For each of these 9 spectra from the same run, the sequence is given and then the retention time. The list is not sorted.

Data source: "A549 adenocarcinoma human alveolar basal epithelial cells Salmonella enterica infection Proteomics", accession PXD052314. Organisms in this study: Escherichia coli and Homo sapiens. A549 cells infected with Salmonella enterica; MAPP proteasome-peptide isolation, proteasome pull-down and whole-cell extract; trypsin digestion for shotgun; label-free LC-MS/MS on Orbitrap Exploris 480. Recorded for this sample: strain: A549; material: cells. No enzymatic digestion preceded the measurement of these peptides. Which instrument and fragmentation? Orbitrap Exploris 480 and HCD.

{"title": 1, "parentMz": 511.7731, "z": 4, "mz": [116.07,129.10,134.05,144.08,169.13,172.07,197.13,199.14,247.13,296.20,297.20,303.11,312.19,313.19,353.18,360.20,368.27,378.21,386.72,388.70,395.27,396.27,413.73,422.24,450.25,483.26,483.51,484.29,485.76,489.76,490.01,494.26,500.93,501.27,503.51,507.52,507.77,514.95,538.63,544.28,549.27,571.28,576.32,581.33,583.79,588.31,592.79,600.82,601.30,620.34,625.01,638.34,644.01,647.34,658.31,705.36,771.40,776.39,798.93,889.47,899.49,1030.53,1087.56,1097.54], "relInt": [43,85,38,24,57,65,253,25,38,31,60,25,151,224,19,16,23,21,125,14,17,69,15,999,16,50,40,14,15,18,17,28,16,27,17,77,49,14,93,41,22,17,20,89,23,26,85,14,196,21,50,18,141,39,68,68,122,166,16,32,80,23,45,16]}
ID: NGMKLSGREIDVRIDRNA
Confidence: 0.99
Other contenders: none close
Identified fragments:
a2 144.08
b2 172.07
b3 303.11
y3 360.20
y7^2 422.24
y17^4 483.26
y17^4+i 483.51
int IDVR 484.29
y13^3 500.93
y13^3+i 501.27
precursor-NH3^4 507.52
precursor-NH3^4+i 507.77
y14^3 538.63
y5-NH3 571.28
y15^3 581.33
y5 588.31
b11-NH3^2 592.79
y10^2 600.82
b11^2 601.30
y16^3 625.01
y17^3 644.01
y14-NH3^2 798.93
Probably mixed in: KTAFQEALD (2+), giving y1 134.05, y2 247.13, b5 576.32, b6 705.36, b7 776.39, b8 889.47
Elution time: 40.8 minutes

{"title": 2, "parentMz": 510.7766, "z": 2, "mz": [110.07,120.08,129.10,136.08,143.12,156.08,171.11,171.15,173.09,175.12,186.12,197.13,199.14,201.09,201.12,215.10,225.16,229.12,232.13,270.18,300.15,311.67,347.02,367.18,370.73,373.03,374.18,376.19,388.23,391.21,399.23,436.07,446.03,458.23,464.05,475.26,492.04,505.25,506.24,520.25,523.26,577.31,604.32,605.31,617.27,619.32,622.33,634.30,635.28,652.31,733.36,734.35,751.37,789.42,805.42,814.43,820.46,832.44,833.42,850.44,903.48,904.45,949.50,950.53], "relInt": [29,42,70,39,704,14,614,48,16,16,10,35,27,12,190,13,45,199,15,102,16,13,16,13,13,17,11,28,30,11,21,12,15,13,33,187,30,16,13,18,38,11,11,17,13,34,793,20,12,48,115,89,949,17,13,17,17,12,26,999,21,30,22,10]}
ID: AVVEFSRNV
Confidence: 0.99
Other contenders: none close
Identified fragments:
imm F 120.08
a2 143.12
b2 171.11
int VV-CO 171.15
int VV 199.14
int VE-CO 201.12
y2-NH3 215.10
int VE 229.12
y2 232.13
b3 270.18
y5^2 311.67
y6-H2O^2 367.18
y6^2 376.19
y3 388.23
int FSR 391.21
b4 399.23
y4-NH3 458.23
y4 475.26
int FSRN 505.25
int EFSR 520.25
y5-H2O 604.32
y5-NH3 605.31
y5 622.33
y6-H2O 733.36
y6-NH3 734.35
y6 751.37
y7-NH3 833.42
y7 850.44
b8 903.48
y8 949.50
Elution time: 42.4 minutes

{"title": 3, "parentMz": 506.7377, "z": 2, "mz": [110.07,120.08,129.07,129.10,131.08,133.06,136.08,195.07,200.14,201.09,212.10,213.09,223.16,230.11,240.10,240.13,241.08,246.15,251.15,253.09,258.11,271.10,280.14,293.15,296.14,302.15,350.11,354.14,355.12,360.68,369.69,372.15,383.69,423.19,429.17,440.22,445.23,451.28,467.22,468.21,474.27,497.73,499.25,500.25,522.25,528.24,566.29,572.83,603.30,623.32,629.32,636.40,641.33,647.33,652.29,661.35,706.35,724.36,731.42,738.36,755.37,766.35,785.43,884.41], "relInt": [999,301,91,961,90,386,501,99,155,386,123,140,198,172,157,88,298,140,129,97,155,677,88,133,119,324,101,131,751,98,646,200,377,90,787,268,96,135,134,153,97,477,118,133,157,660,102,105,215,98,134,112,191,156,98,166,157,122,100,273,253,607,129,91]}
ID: QENLVGTHD
Confidence: 0.99
Other contenders: none close
Identified fragments:
imm H 110.07
a2 230.11
b2-H2O 240.10
b2-NH3 241.08
y2-H2O 253.09
b2 258.11
y2 271.10
int GTH 296.14
b3-H2O 354.14
b3-NH3 355.12
b3 372.15
y4 429.17
b8^2 440.22
b4-H2O 467.22
b4-NH3 468.21
precursor-H2O^2 497.73
y5 528.24
b5-H2O 566.29
b6-H2O 623.32
b6 641.33
b7-H2O 724.36
y7 755.37
y8 884.41
Elution time: 23.1 minutes

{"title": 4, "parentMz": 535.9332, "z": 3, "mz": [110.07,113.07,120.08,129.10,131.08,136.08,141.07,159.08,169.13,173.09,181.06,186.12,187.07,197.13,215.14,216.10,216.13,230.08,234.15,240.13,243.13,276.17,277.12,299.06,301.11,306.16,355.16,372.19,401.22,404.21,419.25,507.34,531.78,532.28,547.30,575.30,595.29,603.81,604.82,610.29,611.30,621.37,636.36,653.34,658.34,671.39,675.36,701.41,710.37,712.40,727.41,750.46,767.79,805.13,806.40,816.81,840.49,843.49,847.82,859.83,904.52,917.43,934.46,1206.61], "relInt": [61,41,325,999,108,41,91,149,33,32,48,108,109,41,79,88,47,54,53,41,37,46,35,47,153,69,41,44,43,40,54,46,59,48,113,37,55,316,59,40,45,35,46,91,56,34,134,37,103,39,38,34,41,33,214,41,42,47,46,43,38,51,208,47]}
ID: ADNVGSKQMQQIRM
Confidence: 0.99
Other contenders: none close
Identified fragments:
a2 159.08
b2 187.07
b3 301.11
y2 306.16
int GSKQ 401.22
y3 419.25
y8^2 531.78
y4 547.30
y9^2 575.30
y10-NH3^2 595.29
y10^2 603.81
y11^2 653.34
y5-NH3 658.34
y5 675.36
y12^2 710.37
y6 806.40
y7-NH3 917.43
y7 934.46
y10 1206.61
Elution time: 37.4 minutes

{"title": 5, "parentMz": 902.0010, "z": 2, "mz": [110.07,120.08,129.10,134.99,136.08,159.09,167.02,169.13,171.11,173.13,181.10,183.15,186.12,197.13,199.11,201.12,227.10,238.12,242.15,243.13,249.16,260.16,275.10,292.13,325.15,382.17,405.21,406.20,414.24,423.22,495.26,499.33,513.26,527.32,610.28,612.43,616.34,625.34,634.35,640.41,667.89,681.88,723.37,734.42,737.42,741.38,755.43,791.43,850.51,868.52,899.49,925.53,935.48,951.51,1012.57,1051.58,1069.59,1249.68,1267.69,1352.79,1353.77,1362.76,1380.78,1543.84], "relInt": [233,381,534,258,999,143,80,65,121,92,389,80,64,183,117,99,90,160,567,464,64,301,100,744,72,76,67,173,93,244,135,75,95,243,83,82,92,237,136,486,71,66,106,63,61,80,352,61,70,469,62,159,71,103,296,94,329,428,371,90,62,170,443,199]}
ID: KGDLLIDIGSGPTIYQL
Confidence: 0.99
Other contenders: none close
Identified fragments:
imm Y 136.08
int IG 171.11
int PT-H2O 181.10
b2 186.12
int PT 199.11
y2-H2O 242.15
y2-NH3 243.13
y2 260.16
int YQ 292.13
y3-H2O 405.21
y3-NH3 406.20
b4 414.24
y3 423.22
a5 499.33
b5 527.32
b13-H2O^2 625.34
b13^2 634.35
b6 640.41
y6 734.42
b7-H2O 737.42
b7 755.43
y7 791.43
b8-H2O 850.51
b8 868.52
b9 925.53
y9 935.48
b10 1012.57
b11-H2O 1051.58
b11 1069.59
b13-H2O 1249.68
b13 1267.69
a14 1352.79
b14-H2O 1362.76
b14 1380.78
b15 1543.84
Elution time: 87.4 minutes

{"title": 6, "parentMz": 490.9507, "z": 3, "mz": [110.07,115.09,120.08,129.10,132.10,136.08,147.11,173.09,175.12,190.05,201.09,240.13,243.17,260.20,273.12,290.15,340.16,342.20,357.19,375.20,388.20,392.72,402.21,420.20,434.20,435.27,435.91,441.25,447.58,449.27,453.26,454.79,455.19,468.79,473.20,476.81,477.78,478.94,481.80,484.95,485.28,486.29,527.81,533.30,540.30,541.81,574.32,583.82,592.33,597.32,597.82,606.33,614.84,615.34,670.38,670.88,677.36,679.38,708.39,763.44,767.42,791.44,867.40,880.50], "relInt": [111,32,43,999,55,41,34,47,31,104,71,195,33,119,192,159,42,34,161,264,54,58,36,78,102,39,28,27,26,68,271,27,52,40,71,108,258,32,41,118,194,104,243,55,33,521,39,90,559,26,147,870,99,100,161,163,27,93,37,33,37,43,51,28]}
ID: RRQLETLGQEKL
Confidence: 0.99
Other contenders: none close
Identified fragments:
y1 132.10
y2-NH3 243.17
y2 260.20
b5^2 342.20
b6^2 392.72
b7^2 449.27
b8^2 477.78
precursor-H2O^3 484.95
precursor-NH3^3 485.28
b9-NH3^2 533.30
b9^2 541.81
y5 574.32
b10-H2O^2 597.32
b10-NH3^2 597.82
b10^2 606.33
b11^2 670.38
b11^2+i 670.88
b6-NH3 767.42
b7-NH3 880.50
Elution time: 32.6 minutes

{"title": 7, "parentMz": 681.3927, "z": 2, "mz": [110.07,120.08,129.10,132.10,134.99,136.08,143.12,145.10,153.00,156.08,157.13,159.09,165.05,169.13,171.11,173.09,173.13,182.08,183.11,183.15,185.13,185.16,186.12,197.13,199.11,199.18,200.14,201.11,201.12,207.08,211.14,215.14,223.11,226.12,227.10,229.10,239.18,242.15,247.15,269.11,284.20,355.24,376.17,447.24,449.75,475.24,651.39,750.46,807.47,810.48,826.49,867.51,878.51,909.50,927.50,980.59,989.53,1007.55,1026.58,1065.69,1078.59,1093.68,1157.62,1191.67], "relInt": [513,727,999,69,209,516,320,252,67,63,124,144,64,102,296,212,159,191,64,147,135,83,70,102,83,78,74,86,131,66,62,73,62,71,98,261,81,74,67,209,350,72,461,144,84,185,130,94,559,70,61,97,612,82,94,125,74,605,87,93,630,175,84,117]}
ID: GLLAEAGVRLLSY
Confidence: 0.99
Other contenders: none close
Identified fragments:
imm Y 136.08
a2 143.12
int LA-CO 157.13
b2 171.11
int LS-CO 173.13
y1 182.08
int LS-H2O 183.11
int LA 185.13
int LS 201.12
y2 269.11
b3 284.20
b4 355.24
y5 651.39
y6 750.46
y7 807.47
b9 867.51
y8 878.51
b10 980.59
y9 1007.55
y10 1078.59
b11 1093.68
y11 1191.67
Elution time: 80.5 minutes

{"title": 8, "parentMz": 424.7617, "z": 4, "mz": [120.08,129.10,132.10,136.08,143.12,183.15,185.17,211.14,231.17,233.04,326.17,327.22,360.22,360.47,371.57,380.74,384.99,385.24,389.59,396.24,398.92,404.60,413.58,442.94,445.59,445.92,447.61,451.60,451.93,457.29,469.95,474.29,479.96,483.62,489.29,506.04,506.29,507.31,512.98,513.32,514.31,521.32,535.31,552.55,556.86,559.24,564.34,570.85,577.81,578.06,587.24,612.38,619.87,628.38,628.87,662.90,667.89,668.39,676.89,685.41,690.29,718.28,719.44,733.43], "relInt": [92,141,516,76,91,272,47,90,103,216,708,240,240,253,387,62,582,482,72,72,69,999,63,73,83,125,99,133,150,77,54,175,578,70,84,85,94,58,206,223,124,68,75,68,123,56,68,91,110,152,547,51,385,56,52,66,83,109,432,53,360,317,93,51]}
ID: PIDVRRPLYKNIVL
Confidence: 0.99
Other contenders: none close
Identified fragments:
y1 132.10
imm Y 136.08
a2 183.15
b2 211.14
y2 231.17
b3 326.17
b6-H2O^2 360.22
b10^3 413.58
b11^3 451.60
b11^3+i 451.93
b12^3 489.29
b10^2 619.87
b11-H2O^2 667.89
b11-H2O^2+i 668.39
b11^2 676.89
b12^2 733.43
Elution time: 59.0 minutes

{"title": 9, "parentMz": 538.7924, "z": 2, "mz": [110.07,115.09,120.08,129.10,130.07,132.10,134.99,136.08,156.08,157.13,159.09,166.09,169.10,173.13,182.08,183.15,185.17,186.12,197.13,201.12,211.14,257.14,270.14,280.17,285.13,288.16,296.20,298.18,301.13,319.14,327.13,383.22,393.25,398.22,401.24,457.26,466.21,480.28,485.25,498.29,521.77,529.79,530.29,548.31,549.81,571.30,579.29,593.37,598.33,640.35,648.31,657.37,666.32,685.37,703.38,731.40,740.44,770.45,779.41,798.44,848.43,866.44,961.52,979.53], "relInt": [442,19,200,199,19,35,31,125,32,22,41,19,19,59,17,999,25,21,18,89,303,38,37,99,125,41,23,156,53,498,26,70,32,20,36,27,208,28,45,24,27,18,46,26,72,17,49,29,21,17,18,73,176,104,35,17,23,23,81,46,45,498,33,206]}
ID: PLSISIFHY
Confidence: 0.99
Other contenders: none close
Identified fragments:
imm H 110.07
imm F 120.08
imm Y 136.08
int LS-CO 173.13
y1 182.08
a2 183.15
int LS 201.12
b2 211.14
int FH-CO 257.14
int SIS-H2O 270.14
b3-H2O 280.17
int FH 285.13
int SIS 288.16
b3 298.18
y2-H2O 301.13
y2 319.14
b4-H2O 393.25
int IFH 398.22
int LSIS 401.24
y3 466.21
b5-H2O 480.28
int SIFH 485.25
b5 498.29
precursor-H2O^2 529.79
y4 579.29
b6-H2O 593.37
y5-H2O 648.31
y5 666.32
b7-H2O 740.44
y6 779.41
y7-H2O 848.43
y7 866.44
y8-H2O 961.52
y8 979.53
Elution time: 75.9 minutes